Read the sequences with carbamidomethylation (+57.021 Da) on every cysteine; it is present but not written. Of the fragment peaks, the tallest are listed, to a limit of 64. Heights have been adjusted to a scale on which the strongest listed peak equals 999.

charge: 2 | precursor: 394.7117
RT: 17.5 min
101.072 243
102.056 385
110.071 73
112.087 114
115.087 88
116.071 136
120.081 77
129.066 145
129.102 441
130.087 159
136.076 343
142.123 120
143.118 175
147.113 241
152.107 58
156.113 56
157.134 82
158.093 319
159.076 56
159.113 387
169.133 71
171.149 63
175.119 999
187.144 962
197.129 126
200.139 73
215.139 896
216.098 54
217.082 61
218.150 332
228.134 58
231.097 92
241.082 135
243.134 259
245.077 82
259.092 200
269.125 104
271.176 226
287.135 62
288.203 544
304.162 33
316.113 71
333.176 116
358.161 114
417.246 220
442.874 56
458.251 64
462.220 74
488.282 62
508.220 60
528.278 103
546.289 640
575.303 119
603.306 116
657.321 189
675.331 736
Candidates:
1. IEEQAAK [confident, 98%]
Mods: none
Molecular formula: C33H57N9O13
Calculated mass: 787.4076 Da
Precursor error: +1.6 ppm
Intensity explained: 43%
Bonds covered: 5 of 6
Order not shown by the fragments: Q4-A5
Annotation: 215.139 -> a2 | 675.331 -> y6 | 546.289 -> y5 | 129.102 -> y1-H2O | 102.056 -> Imm-E | 218.150 -> y2 | 243.134 -> b2 | 101.072 -> Imm-Q | 147.113 -> y1 | 271.176 -> y3-H2O | 417.246 -> y4 | 657.321 -> y6-H2O | 130.087 -> y1-NH3 | 528.278 -> y5-H2O | 200.139 -> y2-H2O

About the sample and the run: This sample is of Mus musculus origin. Conditions of this sample: material: plantaris tendon; genotype: wild type; treatment: mechanical overload; time: 14 days overload; extract: 4 M guanidine-HCl soluble fraction. Enzymatic digestion was performed using trypsin. Mass spectrometer: Q Exactive.